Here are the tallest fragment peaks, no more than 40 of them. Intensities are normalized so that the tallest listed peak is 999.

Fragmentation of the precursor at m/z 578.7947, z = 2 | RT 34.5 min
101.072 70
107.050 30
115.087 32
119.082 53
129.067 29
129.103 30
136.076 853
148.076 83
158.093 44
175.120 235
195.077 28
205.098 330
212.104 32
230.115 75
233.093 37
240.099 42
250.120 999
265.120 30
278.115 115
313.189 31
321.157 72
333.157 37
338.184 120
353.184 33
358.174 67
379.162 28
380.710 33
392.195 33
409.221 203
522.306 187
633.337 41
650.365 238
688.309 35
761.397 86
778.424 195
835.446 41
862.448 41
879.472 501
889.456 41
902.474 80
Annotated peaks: Imm-Q (101.072), Imm-Y (136.076), y1-17 (158.093), y1 (175.120), internal-TQ-18 (212.104), internal-TQ (230.115), a2 (250.120), internal-YT (265.120), b2 (278.115), internal-QLA (313.189), y2-17 (321.157), y2 (338.184), internal-TQQ (358.174), b3 (379.162), y3-17 (392.195), y3 (409.221), y4 (522.306), y5-17 (633.337), y5 (650.365), y6-17 (761.397), y6 (778.424), y7-17 (862.448), y7 (879.472)
Possible sequences:
- [+57.0215]-GYTQQLAYR (70%)
- something unlisted (30%)
Neutral mass: 1155.575 Da

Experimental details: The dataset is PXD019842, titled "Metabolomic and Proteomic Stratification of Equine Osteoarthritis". Taxonomy: Equus caballus. Proteolysis was carried out with trypsin. The peptides were measured on Q Exactive.